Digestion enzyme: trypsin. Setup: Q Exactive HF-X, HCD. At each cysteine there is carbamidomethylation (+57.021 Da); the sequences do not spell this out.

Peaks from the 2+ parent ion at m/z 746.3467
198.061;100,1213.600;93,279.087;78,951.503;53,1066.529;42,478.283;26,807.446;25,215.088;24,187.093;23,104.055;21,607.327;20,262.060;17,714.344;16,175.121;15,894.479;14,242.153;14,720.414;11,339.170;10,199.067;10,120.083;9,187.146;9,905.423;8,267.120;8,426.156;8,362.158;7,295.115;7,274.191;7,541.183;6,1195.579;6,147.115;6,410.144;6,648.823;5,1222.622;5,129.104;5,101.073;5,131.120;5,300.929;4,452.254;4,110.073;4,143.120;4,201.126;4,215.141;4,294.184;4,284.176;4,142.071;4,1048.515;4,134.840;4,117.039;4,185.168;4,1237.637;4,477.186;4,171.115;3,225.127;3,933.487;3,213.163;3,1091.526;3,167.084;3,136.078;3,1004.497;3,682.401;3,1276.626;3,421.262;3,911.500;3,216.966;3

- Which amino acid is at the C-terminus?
  Arginine (R)

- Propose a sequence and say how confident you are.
  MM[+15.9949]FDGSSIEGFVR
Estimated probability: 85%
Other possibilities: M[+15.9949]MFDGSSIEGFVR 15%
The site of the modification is ambiguous.

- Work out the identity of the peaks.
  175.121 → y1
274.191 → y2
421.262 → y3
478.283 → y4
607.327 → y5
720.414 → y6
807.446 → y7
894.479 → y8
951.503 → y9
1066.529 → y10
1213.600 → y11
279.087 → b2
426.156 → b3
541.183 → b4
933.487 → y9-H2O
1048.515 → y10-H2O
1195.579 → y11-H2O
215.088 → b2-CH4SO
362.158 → b3-CH4SO
477.186 → b4-CH4SO
714.344 → parent-CH4SO++
201.126 → internal-SI
267.120 → internal-M[+15.9949]F-CO
295.115 → internal-M[+15.9949]F
410.144 → internal-M[+15.9949]FD
104.055 → immonium M
120.083 → immonium F

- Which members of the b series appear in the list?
  b2, b3 and b4.

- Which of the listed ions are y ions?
  y1, y2, y3, y4, y5, y6, y7, y8, y9, y10 and y11.

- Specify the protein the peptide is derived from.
  Glutamine synthetase (glnA, A0AAW8RGU0, Carnobacterium divergens), residues 50 to 62; the same sequence is also encoded elsewhere (other genes: 1).